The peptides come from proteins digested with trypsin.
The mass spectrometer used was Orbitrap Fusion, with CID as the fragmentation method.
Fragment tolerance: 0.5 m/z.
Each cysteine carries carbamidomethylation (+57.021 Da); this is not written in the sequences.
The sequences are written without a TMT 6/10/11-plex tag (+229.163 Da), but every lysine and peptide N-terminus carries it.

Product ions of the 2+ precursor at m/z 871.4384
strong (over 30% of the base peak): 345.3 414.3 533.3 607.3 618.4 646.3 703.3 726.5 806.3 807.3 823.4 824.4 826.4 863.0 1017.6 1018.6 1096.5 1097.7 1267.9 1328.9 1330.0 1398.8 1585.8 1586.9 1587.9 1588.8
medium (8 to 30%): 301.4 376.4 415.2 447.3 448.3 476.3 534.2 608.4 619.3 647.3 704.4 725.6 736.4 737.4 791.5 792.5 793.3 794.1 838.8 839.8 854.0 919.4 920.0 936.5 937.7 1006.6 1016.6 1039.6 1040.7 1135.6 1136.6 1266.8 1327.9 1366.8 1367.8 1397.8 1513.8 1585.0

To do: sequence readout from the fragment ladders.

The neutral mass of the precursor (m/z 871.4384, 2+) is 1740.862 Da.

We read the y series from the C-terminus, starting from water plus a proton (19.018):
y1 376.4: +357.4 = K(+229.16)
y2 447.3: +70.9 = A
y3 607.3: +160.0 = C(+57.02)
y4 736.4: +129.1 = E
y5 823.4: +87.0 = S
y6 936.5: +113.1 = L/I
y7 1096.5: +160.0 = C(+57.02)
Beyond the last y ion, up to the whole peptide (MH+): 645.4 = a stretch that the mass alone does not identify

The b ladder begins at 1.007 (a proton) and is read from the N-terminus:
b1 345.3: +344.3 = D with the terminal +229.16
b2 476.3: +131.0 = M
b3 533.3: +57.0 = G
b4 646.3: +113.0 = L/I
b5 806.3: +160.0 = C(+57.02)
b6 919.4: +113.1 = L/I
b7 1006.6: +87.2 = S
b8 1135.6: +129.0 = E
Taking water and the last b ion from MH+ leaves 588.3 = a stretch that the mass alone does not identify

For the matched peptide, DMGICLSECAK, the calculated mass is 1740.861 Da. These steps cannot tell L from I.

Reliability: 99%
Peaks accounted for: b1+ (345.3) | y1+ (376.4) | y2+ (447.3) | a2+ (448.3) | b2+ (476.3) | b3+ (533.3) | b3+ M+1 (534.2) | y3+ (607.3) | y3+ M+1 (608.4) | a4+ (618.4) | b4+ (646.3) | b4+ M+1 (647.3) | y4+ (736.4) | b5+ (806.3) | y5+ (823.4) | b6+ (919.4) | y6+ (936.5) | b7+ (1006.6) | y7+ (1096.5) | b8+ (1135.6)